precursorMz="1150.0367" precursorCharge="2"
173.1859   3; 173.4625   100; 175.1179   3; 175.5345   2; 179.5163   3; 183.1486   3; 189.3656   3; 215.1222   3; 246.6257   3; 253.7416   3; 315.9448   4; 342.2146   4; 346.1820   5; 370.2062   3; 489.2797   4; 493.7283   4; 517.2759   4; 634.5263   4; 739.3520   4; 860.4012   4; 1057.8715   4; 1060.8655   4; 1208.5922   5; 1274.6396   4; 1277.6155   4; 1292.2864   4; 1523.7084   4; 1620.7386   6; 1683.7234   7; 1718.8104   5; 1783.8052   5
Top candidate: LGAGAFVC[Carbamidomethyl]GEETALM[Oxidation]TSIEGNR [0.90]
Elemental formula: C95H155N27O35S2 | Matched intensity: 16% | Bonds covered: 6 of 21 | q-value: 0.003 | Neutral mass: 2298.059 Da | Order not shown by the fragments: L1-A5, C8-E11, T12-E19, G20-N21
Explained peaks:
y15+ 1683.7234
y3+ 346.1820
y11+ 1208.5922
a5+ 342.2146
b6+ 517.2759
a6+ 489.2797
b5+ 370.2062
y1+ 175.1179

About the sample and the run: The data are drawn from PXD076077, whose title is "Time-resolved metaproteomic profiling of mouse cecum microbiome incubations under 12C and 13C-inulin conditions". Mouse cecal microbial communities were incubated anaerobically in diluted medium with inulin, either unlabeled or uniformly 13C-labeled, to trace substrate assimilation into proteins by proteomic stable isotope probing. Samples were taken over a 24-hour time course (0–24 h) with biological replicates and analysed by label-free metaproteomics. The peptides come from proteins digested with trypsin. Spectra from Orbitrap Fusion, fragmentation method HCD.